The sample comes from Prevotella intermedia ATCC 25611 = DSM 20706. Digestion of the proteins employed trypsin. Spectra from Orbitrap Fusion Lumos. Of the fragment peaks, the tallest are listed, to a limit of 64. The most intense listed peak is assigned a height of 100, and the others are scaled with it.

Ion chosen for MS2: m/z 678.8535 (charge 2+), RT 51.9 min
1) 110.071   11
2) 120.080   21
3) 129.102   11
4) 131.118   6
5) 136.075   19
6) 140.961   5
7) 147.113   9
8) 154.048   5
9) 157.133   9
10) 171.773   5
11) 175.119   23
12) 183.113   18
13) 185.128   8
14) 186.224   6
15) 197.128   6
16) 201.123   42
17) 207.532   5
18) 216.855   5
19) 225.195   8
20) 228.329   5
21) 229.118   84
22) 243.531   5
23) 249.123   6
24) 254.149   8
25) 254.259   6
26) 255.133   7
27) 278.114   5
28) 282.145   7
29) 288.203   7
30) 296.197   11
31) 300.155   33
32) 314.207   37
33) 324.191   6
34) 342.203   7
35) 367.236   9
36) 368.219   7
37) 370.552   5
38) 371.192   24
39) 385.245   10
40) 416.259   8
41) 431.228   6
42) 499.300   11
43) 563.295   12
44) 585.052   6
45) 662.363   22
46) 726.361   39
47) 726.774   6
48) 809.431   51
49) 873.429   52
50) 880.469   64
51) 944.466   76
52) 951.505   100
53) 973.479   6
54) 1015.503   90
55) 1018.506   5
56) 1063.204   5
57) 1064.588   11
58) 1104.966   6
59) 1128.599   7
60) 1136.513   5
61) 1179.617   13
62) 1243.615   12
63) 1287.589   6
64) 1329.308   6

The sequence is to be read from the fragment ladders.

Taking the precursor at m/z 678.8535 with its charge of 2+, we get a neutral mass of 1355.692 Da.

Beginning at water plus a proton (19.018), read the y ions from the C-terminus:
y1 175.119: +156.101 = R
y2 288.203: +113.084 = L/I
y3 416.259: +128.056 = Q
y4 563.295: +147.036 = M(+15.99)
y5 726.361: +163.066 = Y
y6 873.429: +147.068 = F
y7 944.466: +71.037 = A
y8 1015.503: +71.037 = A
y10 1243.615: +228.112 = maybe D + L/I, or E + V, or M + P; order not shown
From: last y ion; to: whole peptide (MH+); difference: 113.08 = L/I

Reading the b ions from the N-terminus, with a proton (1.007) as the start:
b2 229.118: +228.111 = maybe D + L/I, or E + V, or M + P; order not shown
b3 342.203: +113.085 = L/I

Given the precursor mass, the b ion at 229.118 and the y ion at 1243.615 break bonds that are 115.03 apart: D

The peptide matched here is LDLAAFYM[+15.9949]QIR; its mass is calculated as 1355.691 Da. The ladders do not distinguish L from I.

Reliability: secure, 99%
Labelled peaks: 120.08 (imm. F) | 136.08 (imm. Y) | 157.13 (int(LA-CO)) | 175.12 (y1) | 185.13 (int(LA)) | 201.12 (a2) | 229.12 (b2) | 288.20 (y2) | 300.16 (int(DLA)) | 314.21 (a3) | 324.19 (b3-H2O) | 342.20 (b3) | 371.19 (int(DLAA)) | 416.26 (y3) | 499.30 (y4-CH4SO) | 563.30 (y4) | 662.36 (y5-CH4SO) | 726.36 (y5) | 809.43 (y6-CH4SO) | 873.43 (y6) | 880.47 (y7-CH4SO) | 944.47 (y7) | 951.51 (y8-CH4SO) | 1015.50 (y8) | 1064.59 (y9-CH4SO) | 1179.62 (y10-CH4SO) | 1243.62 (y10)